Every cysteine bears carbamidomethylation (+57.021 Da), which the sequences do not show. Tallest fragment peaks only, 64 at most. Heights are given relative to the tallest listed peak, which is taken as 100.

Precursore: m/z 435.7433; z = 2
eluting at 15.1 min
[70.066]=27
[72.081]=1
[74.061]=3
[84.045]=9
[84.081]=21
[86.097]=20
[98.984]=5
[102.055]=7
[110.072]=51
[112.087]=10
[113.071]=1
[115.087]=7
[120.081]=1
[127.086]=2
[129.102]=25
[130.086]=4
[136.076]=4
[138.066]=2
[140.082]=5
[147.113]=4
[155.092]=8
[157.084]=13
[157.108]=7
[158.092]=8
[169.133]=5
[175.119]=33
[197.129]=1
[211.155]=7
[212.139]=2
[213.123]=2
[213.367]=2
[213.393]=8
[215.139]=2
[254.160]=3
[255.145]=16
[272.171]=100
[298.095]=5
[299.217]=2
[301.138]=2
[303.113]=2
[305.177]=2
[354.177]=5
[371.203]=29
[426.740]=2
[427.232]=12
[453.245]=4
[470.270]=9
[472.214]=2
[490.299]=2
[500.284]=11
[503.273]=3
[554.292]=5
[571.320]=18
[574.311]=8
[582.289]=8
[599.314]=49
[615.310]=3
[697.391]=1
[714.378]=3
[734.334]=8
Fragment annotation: 272.171 (y2), 599.314 (b5), 175.119 (y1), 371.203 (b3), 70.066 (P immonium), 571.320 (a5), 255.145 (y2-NH3), 427.232 (precursor-NH3++), 500.284 (y4), 112.087 (R-NH3 immonium), 84.045 (E-H2O immonium), 470.270 (b4), 582.289 (b5-NH3), 158.092 (y1-NH3), 157.108 (y1-H2O), 102.055 (E immonium), 354.177 (b3-NH3), 453.245 (b4-NH3), 615.310 (y5), 254.160 (y2-H2O), 714.378 (y6), 426.740 (precursor-H2O++), 72.081 (V immonium)
Putative IDs:
- RVDVEPR [99%]
Modifications: none; Calculated monoisotopic mass: 869.4719 Da; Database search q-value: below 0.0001; Protein match: Uncharacterized protein (DPMN_097163, A0A9D4LA25); Protein positions: 41-47; Precursor neutral mass: 869.472 Da; Order not fixed by the main ion series: none

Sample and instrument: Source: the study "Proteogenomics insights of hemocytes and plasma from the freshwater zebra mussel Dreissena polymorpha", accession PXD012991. The sample derives from Dreissena polymorpha. Protein cleavage by trypsin. The measurements were made on Q Exactive.